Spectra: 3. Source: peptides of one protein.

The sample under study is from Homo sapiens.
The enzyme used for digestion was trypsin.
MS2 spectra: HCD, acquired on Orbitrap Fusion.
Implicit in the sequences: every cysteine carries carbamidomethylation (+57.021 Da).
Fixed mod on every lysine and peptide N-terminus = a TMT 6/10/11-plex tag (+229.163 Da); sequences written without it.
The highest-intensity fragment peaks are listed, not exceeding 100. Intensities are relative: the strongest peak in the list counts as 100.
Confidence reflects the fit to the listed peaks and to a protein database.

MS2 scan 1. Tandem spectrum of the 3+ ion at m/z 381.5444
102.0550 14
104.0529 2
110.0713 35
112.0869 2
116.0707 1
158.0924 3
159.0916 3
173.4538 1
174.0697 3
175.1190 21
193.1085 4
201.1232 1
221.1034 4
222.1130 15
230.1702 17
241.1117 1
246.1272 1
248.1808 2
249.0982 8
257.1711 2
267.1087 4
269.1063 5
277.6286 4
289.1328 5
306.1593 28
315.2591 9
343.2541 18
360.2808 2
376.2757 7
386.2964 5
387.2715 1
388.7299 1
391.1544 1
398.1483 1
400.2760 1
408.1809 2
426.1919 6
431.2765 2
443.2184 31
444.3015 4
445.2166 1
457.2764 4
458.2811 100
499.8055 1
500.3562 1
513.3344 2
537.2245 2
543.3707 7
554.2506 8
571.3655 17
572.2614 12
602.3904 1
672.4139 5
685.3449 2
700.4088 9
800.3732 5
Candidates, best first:
  IDLEHMR [99%]
Fragment annotation: 175.12 = y(1) | 306.16 = y(2) | 443.22 = y(3) | 222.11 = y(3) 2+ | 572.26 = y(4) | 685.34 = y(5) | 800.37 = y(6) | 343.25 = b(1) | 458.28 = b(2) | 571.37 = b(3) | 700.41 = b(4) | 158.09 = y(1)-NH3 | 289.13 = y(2)-NH3 | 426.19 = y(3)-NH3 | 554.25 = y(4)-H2O | 277.63 = y(4)-H2O 2+ | 315.26 = a(1) | 543.37 = a(3) | 672.41 = a(4) | 241.11 = internal HM-CO | 249.10 = internal EH-H2O | 267.11 = internal EH | 269.11 = internal HM | 398.15 = internal EHM | 102.06 = imm(E) | 104.05 = imm(M) | 110.07 = imm(H) | 112.09 = imm(R-NH3) | 230.17 = whole tag

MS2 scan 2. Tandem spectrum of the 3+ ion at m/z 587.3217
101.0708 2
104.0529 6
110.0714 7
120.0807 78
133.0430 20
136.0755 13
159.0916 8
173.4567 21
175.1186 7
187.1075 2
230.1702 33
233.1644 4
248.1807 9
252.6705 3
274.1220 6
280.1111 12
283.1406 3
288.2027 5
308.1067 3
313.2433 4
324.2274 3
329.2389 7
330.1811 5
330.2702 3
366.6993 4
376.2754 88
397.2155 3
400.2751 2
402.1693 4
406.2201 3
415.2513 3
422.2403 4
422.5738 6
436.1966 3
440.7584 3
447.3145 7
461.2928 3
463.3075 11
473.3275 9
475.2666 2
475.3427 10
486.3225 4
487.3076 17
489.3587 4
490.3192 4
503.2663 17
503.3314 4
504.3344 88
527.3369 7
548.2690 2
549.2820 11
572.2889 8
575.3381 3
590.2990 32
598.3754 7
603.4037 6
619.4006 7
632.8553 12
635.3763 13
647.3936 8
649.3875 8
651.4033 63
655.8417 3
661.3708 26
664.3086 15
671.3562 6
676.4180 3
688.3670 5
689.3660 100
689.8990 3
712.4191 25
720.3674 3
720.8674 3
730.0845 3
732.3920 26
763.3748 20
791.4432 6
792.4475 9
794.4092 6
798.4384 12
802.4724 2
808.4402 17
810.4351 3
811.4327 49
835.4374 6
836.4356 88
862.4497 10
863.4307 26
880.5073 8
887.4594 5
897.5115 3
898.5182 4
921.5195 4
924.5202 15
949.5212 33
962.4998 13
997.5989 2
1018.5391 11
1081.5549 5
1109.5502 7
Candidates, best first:
  TGDSVFLCFQK [99%]
Fragment annotation: 376.28 = y(1) | 504.33 = y(2) | 252.67 = y(2) 2+ | 651.40 = y(3) | 811.43 = y(4) | 406.22 = y(4) 2+ | 924.52 = y(5) | 503.27 = b(3) | 590.30 = b(4) | 689.37 = b(5) | 836.44 = b(6) | 949.52 = b(7) | 1109.55 = b(8) | 486.32 = y(2)-H2O | 487.31 = y(2)-NH3 | 794.41 = y(4)-NH3 | 572.29 = b(4)-H2O | 671.36 = b(5)-H2O | 475.27 = a(3) | 661.37 = a(5) | 808.44 = a(6) | 921.52 = a(7) | 1081.55 = a(8) | 187.11 = internal SV | 274.12 = internal LC | 280.11 = internal CF-CO | 308.11 = internal CF | 101.07 = imm(Q) | 120.08 = imm(F) | 133.04 = imm(C(cam)) | 230.17 = whole tag

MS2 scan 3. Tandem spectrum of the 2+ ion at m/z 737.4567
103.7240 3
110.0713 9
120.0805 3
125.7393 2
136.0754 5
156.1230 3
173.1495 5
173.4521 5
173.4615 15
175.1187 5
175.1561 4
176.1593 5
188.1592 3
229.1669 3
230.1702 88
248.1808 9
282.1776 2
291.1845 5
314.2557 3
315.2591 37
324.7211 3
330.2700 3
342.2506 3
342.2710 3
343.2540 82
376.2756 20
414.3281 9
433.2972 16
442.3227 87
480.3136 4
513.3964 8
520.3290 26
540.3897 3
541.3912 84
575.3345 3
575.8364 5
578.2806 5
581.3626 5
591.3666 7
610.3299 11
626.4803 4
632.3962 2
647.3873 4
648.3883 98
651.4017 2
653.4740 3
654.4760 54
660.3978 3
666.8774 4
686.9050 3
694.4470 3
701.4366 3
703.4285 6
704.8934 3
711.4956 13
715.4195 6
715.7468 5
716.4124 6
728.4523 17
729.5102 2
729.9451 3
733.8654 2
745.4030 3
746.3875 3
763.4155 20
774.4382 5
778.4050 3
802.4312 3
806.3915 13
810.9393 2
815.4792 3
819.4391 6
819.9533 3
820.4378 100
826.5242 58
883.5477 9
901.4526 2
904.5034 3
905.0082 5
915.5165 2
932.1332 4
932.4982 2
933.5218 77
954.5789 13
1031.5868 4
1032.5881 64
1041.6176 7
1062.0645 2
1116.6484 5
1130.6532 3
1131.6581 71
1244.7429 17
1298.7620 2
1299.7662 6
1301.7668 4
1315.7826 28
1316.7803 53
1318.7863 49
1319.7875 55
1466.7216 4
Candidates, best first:
  IVVLGDGASGK [99%]
Fragment annotation: 376.28 = y(1) | 433.30 = y(2) | 520.33 = y(3) | 591.37 = y(4) | 648.39 = y(5) | 763.42 = y(6) | 820.44 = y(7) | 933.52 = y(8) | 1032.59 = y(9) | 1131.66 = y(10) | 343.25 = b(1) | 442.32 = b(2) | 541.39 = b(3) | 654.48 = b(4) | 711.50 = b(5) | 826.52 = b(6) | 883.55 = b(7) | 954.58 = b(8) | 1041.62 = b(9) | 745.40 = y(6)-H2O | 746.39 = y(6)-NH3 | 802.43 = y(7)-H2O | 915.52 = y(8)-H2O | 315.26 = a(1) | 414.33 = a(2) | 513.40 = a(3) | 626.48 = a(4) | 728.45 = parent-H2O 2+ | 230.17 = whole tag

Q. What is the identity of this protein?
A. Ras-related protein Rab-28 (RAB28, P51157).

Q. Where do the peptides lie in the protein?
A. IVVLGDGASGK (15-25), IDLEHMR (131-137), TGDSVFLCFQK (162-172).

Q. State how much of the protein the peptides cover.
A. A total of 29 of 221 residues (13%).